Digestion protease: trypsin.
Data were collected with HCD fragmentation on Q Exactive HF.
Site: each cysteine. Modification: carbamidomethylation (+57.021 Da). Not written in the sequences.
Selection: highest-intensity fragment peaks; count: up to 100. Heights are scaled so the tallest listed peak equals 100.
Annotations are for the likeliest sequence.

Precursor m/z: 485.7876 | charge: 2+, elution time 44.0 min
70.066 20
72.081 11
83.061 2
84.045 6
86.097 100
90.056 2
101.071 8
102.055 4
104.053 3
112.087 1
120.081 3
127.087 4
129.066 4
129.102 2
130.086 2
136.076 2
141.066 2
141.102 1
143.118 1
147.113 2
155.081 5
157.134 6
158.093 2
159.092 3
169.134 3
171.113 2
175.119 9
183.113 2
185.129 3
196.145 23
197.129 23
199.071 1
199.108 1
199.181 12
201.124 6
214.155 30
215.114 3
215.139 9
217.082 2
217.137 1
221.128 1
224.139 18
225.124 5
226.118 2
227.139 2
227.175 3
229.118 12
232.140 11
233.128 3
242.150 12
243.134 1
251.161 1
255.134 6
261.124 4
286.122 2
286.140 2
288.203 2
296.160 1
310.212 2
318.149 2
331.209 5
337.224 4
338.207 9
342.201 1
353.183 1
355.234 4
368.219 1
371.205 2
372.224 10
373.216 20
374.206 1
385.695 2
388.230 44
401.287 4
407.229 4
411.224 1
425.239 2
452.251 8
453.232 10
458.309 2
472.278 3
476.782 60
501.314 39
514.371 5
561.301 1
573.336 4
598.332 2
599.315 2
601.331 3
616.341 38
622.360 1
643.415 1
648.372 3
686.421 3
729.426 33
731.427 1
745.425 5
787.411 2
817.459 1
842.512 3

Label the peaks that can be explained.
72.081: imm. V, 84.045: imm. Q-NH3, 86.097: imm. L/I, 101.071: a1, 112.087: imm. R-NH3, 143.118: LG-CO internal, 158.093: y1-NH3, 171.113: LG internal, 175.119: y1, 199.181: LL-CO internal, 201.124: LD-CO internal, 214.155: a2, 215.114: y2-NH3, 224.139: b2-H2O, 225.124: b2-NH3, 227.175: LL internal, 229.118: LD internal, 232.140: y2, 242.150: b2, 251.161: y5 2+, 286.140: DLG internal, 331.209: y3, 337.224: b3-H2O, 338.207: b3-NH3, 342.201: LLD internal, 355.234: b3, 371.205: y4-NH3, 388.230: y4, 452.251: b4-H2O, 453.232: b4-NH3, 476.782: prec-H2O 2+, 501.314: y5, 598.332: y6-H2O, 599.315: y6-NH3, 616.341: y6, 622.360: b6-H2O, 729.426: y7, 842.512: y8

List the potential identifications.
QLLDLGVGR [secure, 99%]

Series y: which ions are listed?
y1, y2, y3, y4, y5, y6, y7 and y8.

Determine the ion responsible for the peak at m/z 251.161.
mz=251.161; ion=y5 2+; description=the last 5 residues (LGVGR), charge 2+